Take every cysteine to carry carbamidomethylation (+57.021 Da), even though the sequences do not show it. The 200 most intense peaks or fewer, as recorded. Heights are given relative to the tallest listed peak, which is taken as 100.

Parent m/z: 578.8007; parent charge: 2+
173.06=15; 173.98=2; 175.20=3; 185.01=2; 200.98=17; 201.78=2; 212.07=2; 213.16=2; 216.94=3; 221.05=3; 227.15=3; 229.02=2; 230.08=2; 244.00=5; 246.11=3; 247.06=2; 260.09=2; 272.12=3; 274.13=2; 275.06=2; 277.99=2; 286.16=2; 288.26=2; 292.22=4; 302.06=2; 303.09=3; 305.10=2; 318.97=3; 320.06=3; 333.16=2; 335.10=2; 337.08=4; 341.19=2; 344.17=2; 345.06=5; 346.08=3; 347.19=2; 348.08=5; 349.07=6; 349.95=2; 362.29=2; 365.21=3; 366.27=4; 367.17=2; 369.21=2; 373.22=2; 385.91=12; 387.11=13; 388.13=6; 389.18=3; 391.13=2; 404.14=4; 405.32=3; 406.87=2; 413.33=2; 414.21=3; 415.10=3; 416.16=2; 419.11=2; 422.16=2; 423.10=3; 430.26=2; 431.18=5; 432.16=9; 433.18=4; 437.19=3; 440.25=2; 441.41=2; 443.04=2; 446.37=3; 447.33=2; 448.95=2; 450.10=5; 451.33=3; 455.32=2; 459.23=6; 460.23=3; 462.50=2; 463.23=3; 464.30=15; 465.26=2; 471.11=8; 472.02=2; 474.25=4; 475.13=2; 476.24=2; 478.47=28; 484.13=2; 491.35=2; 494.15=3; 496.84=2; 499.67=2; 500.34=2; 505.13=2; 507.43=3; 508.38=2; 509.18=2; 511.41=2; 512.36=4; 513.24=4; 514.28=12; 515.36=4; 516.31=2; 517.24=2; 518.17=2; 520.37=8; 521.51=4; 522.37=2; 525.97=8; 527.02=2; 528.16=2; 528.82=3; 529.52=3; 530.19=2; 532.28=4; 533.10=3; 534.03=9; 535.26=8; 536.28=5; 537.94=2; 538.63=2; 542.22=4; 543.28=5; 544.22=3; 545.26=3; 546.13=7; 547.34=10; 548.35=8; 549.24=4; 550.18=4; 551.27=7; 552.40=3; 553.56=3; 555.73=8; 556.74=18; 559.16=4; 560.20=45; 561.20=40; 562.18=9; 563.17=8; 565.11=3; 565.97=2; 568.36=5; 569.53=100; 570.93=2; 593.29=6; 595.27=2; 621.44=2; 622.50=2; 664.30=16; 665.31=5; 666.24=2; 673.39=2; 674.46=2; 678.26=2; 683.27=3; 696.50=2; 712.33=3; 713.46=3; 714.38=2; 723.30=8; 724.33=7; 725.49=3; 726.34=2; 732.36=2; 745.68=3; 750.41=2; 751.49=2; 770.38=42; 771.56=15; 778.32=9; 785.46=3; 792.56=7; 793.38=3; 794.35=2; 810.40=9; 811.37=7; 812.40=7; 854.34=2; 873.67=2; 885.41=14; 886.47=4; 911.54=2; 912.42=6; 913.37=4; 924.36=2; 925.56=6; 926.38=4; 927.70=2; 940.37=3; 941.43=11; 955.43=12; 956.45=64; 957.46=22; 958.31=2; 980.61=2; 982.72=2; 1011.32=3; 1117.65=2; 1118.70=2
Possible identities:
  TVADPQAEVAR (0.99)
Formula: C48H81N15O18
Monoisotopic mass: 1155.5884 Da
Mass error: -1.3 ppm
Bonds covered: 7 of 10
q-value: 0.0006
Neutral mass: 1155.587 Da
Residues whose order the peaks leave open: T1-V2, Q6-A7, A10-R11
Fragment ions: 173.06 [a2], 200.98 [b2], 246.11 [y2], 272.12 [b3], 385.91 [y7++], 387.11 [b4], 474.25 [y4], 484.13 [b5], 569.53 [precursor-H2O++], 683.27 [b7], 770.38 [y7], 771.56 [y7 M+1], 812.40 [b8], 885.41 [y8], 886.47 [y8 M+1], 956.45 [y9], 957.46 [y9 M+1]

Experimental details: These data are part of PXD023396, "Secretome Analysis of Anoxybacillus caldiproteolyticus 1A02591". Sample species: Thermaerobacillus caldiproteolyticus. The sample: strain: 1A02591; material: culture supernatant (secretome); medium: casein medium (0.3% casein, 0.2% yeast extract, artificial seawater, pH 7.5); time: 12 h growth at 55°C; extract: TCA/acetone precipitated proteins, trypsin digest; genome: JAEILW000000000. Peptides were produced with trypsin as the protease. Spectra were recorded on LTQ Orbitrap Elite using CID fragmentation. Fragments were measured at unit resolution, so match them within 0.5 m/z.